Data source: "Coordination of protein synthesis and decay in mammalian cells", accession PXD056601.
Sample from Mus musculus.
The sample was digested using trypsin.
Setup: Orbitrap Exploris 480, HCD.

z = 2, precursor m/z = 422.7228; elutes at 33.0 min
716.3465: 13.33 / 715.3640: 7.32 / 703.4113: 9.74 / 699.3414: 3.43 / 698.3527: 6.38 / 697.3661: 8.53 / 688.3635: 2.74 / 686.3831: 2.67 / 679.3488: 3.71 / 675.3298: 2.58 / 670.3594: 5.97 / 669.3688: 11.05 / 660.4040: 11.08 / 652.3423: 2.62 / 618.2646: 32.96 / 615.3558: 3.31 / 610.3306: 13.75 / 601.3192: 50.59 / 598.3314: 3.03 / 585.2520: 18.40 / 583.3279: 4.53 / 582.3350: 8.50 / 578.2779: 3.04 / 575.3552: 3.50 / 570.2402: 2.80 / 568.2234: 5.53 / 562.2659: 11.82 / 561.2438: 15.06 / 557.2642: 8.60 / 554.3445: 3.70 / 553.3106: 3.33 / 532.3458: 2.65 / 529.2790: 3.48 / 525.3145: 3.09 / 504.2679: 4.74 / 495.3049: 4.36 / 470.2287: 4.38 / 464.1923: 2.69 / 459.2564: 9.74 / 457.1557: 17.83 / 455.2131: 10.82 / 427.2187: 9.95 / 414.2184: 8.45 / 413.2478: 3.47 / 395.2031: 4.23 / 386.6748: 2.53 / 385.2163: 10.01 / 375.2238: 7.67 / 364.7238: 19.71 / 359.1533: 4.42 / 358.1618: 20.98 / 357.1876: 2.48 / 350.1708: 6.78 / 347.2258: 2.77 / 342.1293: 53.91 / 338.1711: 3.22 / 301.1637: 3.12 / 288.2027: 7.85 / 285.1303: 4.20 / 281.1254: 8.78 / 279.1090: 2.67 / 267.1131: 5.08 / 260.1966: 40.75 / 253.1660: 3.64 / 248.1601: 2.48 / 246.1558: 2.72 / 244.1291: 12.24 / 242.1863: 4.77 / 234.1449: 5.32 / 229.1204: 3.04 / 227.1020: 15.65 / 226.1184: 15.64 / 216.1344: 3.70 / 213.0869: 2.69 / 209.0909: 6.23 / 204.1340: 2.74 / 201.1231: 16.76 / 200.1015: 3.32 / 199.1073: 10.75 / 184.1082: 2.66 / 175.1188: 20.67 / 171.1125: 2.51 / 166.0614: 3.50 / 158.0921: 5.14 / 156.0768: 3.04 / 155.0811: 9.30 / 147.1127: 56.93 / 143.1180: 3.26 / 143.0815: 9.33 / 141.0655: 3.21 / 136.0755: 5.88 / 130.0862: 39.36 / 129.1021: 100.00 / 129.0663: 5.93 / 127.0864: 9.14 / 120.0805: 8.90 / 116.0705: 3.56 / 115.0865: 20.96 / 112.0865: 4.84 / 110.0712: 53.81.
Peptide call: KDPEDIK
How sure: confident
Modified residues: none
Precursor error: -3.3 ppm
Matched intensity: 47%
Bonds covered: 6 of 6
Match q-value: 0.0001
Taxon: Mus musculus
Measured neutral mass: 843.431 Da
Stretches of unproven order: none
Peak labels:
mz,ion
147.1127,y1
260.1966,y2
375.2238,y3
504.2679,y4
601.3192,y5
301.1637,y5^2
716.3465,y6
244.1291,b2
470.2287,b4
585.2520,b5
129.1021,y1-18
130.0862,y1-17
242.1863,y2-18
226.1184,b2-18
227.1020,b2-17
568.2234,b5-17
216.1344,a2
342.1293,int DPE
358.1618,int EDI
455.2131,int PEDI
457.1557,int DPED